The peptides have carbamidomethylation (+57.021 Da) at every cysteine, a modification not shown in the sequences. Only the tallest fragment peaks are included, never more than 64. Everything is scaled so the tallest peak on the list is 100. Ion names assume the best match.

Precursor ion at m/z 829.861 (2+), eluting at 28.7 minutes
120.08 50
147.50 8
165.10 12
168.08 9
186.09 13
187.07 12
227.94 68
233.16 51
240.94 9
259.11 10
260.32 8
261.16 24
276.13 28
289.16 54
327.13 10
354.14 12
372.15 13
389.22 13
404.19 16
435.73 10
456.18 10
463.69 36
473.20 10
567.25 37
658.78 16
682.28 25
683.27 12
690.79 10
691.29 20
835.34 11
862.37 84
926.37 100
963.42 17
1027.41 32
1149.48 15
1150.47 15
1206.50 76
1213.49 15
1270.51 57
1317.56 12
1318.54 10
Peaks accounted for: {"120.08": "Imm-F", "186.09": "internal QG", "187.07": "internal GE", "233.16": "a2", "261.16": "b2", "276.13": "internal FQ", "289.16": "y3", "372.15": "internal QGGE", "389.22": "b3", "404.19": "y4", "463.69": "y8(2+)", "567.25": "y5", "682.28": "y6", "690.79": "y13-H2O(2+)", "862.37": "y8-CH4SO", "926.37": "y8", "963.42": "y9-CH4SO", "1027.41": "y9", "1149.48": "y11-CH4SO", "1206.50": "y12-CH4SO", "1213.49": "y11", "1270.51": "y12"}
Candidates:
1) IFQGGETPM(ox)DYDGGR: 99%
Chemical formula: C70H103N19O26S
Calculated monoisotopic mass: 1657.7042 Da
Explained intensity: 74%
Bonds covered: 9 of 14
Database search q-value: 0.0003
Observed mass: 1657.707 Da

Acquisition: Species in the dataset: Mus musculus and Heterocephalus glaber. Experimental condition: extract: in-gel tryptic digest. Enzyme used for proteolysis: trypsin. Tandem mass spectra were obtained on Orbitrap Exploris 480 by means of HCD fragmentation.